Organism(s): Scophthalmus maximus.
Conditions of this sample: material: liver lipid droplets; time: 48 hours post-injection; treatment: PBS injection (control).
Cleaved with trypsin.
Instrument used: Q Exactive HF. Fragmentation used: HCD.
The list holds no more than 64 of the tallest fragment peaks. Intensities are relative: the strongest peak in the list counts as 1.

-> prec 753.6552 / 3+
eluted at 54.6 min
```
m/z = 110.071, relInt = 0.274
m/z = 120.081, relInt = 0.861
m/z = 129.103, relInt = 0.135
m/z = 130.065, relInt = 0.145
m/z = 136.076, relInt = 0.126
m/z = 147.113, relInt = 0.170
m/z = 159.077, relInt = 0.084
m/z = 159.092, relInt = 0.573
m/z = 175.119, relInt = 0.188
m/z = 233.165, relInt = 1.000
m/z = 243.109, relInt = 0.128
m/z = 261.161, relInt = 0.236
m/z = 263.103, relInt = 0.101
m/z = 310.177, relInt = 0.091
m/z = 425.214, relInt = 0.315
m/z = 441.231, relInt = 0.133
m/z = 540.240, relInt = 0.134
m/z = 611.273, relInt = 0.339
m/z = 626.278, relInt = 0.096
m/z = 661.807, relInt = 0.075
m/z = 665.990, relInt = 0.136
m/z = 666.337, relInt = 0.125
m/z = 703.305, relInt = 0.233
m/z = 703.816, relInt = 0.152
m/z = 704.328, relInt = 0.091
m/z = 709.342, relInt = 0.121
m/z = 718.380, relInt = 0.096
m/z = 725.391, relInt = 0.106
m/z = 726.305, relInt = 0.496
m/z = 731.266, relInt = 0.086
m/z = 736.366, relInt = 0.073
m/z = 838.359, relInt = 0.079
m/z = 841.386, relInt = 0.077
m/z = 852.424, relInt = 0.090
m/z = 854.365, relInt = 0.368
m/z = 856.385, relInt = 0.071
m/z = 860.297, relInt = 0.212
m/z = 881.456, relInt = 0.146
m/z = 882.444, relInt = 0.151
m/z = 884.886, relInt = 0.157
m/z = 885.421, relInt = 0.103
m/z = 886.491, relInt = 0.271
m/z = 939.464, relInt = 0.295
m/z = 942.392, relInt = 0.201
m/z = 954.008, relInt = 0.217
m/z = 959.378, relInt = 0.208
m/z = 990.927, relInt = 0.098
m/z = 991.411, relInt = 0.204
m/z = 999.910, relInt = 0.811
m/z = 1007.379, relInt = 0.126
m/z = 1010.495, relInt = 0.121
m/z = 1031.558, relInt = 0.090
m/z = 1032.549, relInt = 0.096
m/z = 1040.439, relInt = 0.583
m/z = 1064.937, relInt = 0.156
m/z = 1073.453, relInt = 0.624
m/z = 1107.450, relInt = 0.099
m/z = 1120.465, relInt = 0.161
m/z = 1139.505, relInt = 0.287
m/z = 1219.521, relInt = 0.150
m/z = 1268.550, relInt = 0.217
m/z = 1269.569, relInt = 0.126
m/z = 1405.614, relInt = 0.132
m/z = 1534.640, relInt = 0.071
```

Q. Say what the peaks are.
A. y1 (175.119), y3 (425.214), y4 (540.240), y5 (611.273), y6 (726.305), y8 (1040.439), y9 (1139.505), y10 (1268.550), y12 (1534.640), y14++ (884.886), y15++ (942.392), y16++ (999.910), y17++ (1073.453), b2 (261.161), b7 (854.365), b8 (991.411), b9 (1120.465), b10 (1219.521), b11 (1405.614), b11++ (703.305), y10-NH3++ (626.278), y17-NH3++ (1064.937), a2 (233.165), internal-FD (263.103), immonium H (110.071), immonium F (120.081), immonium Y (136.076), immonium W (159.092)

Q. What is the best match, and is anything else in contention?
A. IFDDSFEHEVWQDADSYR
Reliability: 0.99

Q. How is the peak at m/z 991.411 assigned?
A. What appears at m/z 991.411 is b8, namely the first 8 residues (IFDDSFEH), charge 1+.

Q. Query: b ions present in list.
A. b2, b7, b8, b9, b10 and b11.